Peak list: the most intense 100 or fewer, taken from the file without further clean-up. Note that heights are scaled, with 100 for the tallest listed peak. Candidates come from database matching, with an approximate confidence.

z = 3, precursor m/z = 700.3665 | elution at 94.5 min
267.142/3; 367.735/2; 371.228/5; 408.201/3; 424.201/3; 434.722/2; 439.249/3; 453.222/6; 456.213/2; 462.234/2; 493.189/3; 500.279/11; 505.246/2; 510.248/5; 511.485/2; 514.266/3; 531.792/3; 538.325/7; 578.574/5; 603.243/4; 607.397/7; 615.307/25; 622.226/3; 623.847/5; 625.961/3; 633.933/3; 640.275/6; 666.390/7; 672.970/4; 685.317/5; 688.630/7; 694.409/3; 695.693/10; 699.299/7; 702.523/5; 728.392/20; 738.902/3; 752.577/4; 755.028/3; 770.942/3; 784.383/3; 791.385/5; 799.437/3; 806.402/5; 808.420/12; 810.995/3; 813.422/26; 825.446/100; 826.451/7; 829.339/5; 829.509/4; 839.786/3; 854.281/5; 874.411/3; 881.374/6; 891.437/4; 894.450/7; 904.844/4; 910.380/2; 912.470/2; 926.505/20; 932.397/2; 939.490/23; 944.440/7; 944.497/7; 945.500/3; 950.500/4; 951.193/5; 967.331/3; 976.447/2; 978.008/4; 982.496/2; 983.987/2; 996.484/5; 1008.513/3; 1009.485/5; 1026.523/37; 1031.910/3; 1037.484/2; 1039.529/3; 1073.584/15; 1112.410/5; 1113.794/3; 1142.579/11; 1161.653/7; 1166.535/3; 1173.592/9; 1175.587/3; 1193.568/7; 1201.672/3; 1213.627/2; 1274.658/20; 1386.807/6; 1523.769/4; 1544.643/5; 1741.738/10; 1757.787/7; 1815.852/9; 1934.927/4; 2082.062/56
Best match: KPVNVQM(+15.99)LFSNPLDEPVR, 0.99
Theoretical neutral mass: 2098.0881 Da
Precursor mass error: -5.0 ppm
Intensity explained: 48%
Cleavages seen: 10 of 17
Protein match: Protein-glutamine gamma-glutamyltransferase E (TGM3, Q08188)
Residues: 609-626
Neutral mass: 2098.078 Da
Order not shown by the fragments: K1-V5, E15-R18
Fragment ions: 462.23 [int(LFSN)], 500.28 [y4], 505.25 [y9-NH3 2+], 538.33 [b5], 615.31 [y5], 666.39 [b6], 728.39 [y6], 808.42 [y7-NH3], 813.42 [b7], 825.45 [y7], 826.45 [y7 13C], 926.51 [b8], 939.49 [y8], 1008.51 [y9-H2O], 1009.49 [y9-NH3], 1026.52 [y9], 1073.58 [b9], 1142.58 [b10-H2O], 1173.59 [y10], 1274.66 [b11]

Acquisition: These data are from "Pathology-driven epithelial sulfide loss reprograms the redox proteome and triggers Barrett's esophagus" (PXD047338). The sample under study is from Homo sapiens. Recorded for this sample: material: esophageal biopsy. Digestion protease: trypsin. The spectra were recorded on timsTOF Pro 2.